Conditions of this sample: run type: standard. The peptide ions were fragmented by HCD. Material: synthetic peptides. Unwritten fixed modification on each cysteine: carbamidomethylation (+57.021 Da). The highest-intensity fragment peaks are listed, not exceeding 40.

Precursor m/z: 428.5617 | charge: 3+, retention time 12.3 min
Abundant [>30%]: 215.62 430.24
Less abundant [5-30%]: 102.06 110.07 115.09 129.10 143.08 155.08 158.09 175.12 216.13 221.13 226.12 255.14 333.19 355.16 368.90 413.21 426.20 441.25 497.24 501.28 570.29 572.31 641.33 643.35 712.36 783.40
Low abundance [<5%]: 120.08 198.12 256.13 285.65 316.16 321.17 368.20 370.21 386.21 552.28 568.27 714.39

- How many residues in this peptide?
  The peptide is 13 residues long.

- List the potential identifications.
  #1 KSPQEAAAAPGTR (prob. 0.99)

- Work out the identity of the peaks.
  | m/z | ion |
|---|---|
| 175.12 | y1+ |
| 333.19 | y3+ |
| 430.24 | y4+ |
| 215.62 | y4++ |
| 501.28 | y5+ |
| 572.31 | y6+ |
| 643.35 | y7+ |
| 714.39 | y8+ |
| 441.25 | b4+ |
| 221.13 | b4++ |
| 570.29 | b5+ |
| 285.65 | b5++ |
| 641.33 | b6+ |
| 321.17 | b6++ |
| 712.36 | b7+ |
| 783.40 | b8+ |
| 158.09 | y1-NH3+ |
| 316.16 | y3-NH3+ |
| 413.21 | y4-NH3+ |
| 198.12 | b2-H2O+ |
| 552.28 | b5-H2O+ |
| 115.09 | int(AA-CO) |
| 143.08 | int(AA) |
| 155.08 | int(PG) |
| 226.12 | int(PQ) |
| 256.13 | int(PGT) |
| 355.16 | int(PQE) |
| 426.20 | int(PQEA) |
| 497.24 | int(PQEAA) |
| 568.27 | int(PQEAAA) |
| 102.06 | imm. E |

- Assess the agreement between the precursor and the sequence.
  Compared with the calculated m/z (428.5616), the error amounts to +0.2 ppm.

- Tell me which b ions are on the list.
  b4, b5, b6, b7 and b8.

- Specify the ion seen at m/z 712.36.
  The annotation at m/z 712.36 is b7+, which stands for the first 7 residues (KSPQEAA), charge 1+.